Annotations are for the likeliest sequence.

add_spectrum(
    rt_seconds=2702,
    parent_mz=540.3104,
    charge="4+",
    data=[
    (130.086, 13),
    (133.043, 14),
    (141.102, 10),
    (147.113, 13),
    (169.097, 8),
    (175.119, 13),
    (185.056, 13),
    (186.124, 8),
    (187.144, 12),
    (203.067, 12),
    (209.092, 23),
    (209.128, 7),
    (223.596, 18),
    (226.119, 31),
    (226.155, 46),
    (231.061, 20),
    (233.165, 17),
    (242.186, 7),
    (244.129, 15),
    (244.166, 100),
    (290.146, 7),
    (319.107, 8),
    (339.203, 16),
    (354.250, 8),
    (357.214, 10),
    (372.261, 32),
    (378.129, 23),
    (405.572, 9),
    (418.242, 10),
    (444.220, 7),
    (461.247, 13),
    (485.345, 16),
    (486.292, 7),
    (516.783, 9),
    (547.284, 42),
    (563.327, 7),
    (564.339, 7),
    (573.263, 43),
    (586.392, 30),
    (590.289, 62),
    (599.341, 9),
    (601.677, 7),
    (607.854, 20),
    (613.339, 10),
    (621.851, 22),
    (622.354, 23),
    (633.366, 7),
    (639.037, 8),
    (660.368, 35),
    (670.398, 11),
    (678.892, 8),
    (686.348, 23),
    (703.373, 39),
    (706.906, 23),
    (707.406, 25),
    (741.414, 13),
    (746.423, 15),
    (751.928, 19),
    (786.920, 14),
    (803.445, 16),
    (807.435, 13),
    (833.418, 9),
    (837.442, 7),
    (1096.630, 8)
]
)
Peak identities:
y(1)-NH3 130.086
Imm-C(cam) 133.043
y(1) 147.113
b(2)-H2O 226.119
y(2)-H2O 226.155
b(2) 244.129
y(2) 244.166
int(GC(cam)T) 319.107
b(3)-H2O 339.203
y(3)-H2O 354.250
b(3) 357.214
y(3) 372.261
y(4) 485.345
b(8)++ 516.783
y(14)+++ 563.327
y(5) 586.392
b(10)-NH3++ 613.339
b(10)++ 621.851
b(10)++ isotope 622.354
y(16)+++ 639.037
y(12)++ 670.398
b(12)++ 706.906
b(12)++ isotope 707.406
y(6) 746.423
y(13)++ 751.928
b(13)++ 786.920
y(7) 803.445
b(14)++ 837.442
Likeliest peptide: DKLNK(cam)YGRPLLGC(cam)TIKPK
Confidence in the match: 75%
Neutral mass: 2157.212 Da

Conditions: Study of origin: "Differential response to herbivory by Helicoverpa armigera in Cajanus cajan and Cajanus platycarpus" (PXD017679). In terms of species, the sample is from Cajanus cajan. Sample details: material: leaf. Digestion protease: trypsin. Tandem mass spectra were obtained on Q Exactive HF.